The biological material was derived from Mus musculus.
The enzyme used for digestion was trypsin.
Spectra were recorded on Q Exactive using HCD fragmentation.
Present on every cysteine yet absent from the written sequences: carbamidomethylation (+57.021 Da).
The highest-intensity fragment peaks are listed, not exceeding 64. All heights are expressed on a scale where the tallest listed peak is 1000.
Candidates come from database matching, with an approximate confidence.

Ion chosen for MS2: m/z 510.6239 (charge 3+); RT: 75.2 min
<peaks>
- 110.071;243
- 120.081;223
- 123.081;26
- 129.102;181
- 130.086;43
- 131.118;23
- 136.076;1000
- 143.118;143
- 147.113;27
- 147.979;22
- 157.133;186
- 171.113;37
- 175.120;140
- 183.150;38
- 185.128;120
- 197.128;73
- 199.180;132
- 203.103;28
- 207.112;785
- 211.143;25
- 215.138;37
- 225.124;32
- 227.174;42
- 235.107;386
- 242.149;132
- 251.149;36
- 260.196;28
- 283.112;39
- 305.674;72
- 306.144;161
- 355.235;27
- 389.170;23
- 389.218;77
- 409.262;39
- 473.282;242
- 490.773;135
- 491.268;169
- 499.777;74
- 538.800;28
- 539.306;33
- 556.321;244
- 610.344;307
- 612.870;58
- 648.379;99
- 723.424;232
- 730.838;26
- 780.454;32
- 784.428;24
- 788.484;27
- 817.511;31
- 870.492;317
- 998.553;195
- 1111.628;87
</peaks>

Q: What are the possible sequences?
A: AYAIIQFLHGQLR
How sure: 0.99

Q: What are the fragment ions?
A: 110.071 -> immonium H | 120.081 -> immonium F | 136.076 -> immonium Y | 157.133 -> internal-AI-CO | 175.120 -> y1+ | 185.128 -> internal-AI | 199.180 -> internal-II-CO | 207.112 -> a2+ | 227.174 -> internal-II | 235.107 -> b2+ | 242.149 -> internal-IQ | 251.149 -> internal-LH | 305.674 -> y5++ | 306.144 -> b3+ | 355.235 -> internal-IIQ | 389.218 -> internal-IQF | 473.282 -> y4+ | 491.268 -> y8-NH3++ | 499.777 -> y8++ | 556.321 -> y9++ | 610.344 -> y5+ | 612.870 -> y10++ | 648.379 -> y11++ | 723.424 -> y6+ | 870.492 -> y7+ | 998.553 -> y8+ | 1111.628 -> y9+

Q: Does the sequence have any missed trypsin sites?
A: Missed cleavages: none.

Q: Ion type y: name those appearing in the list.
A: y1, y4, y5, y6, y7, y8, y9, y10 and y11.

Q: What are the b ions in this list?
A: b2 and b3.

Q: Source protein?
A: Small glutamine-rich tetratricopeptide repeat-containing protein alpha (Sgta, Q8BJU0), residues 8 to 20.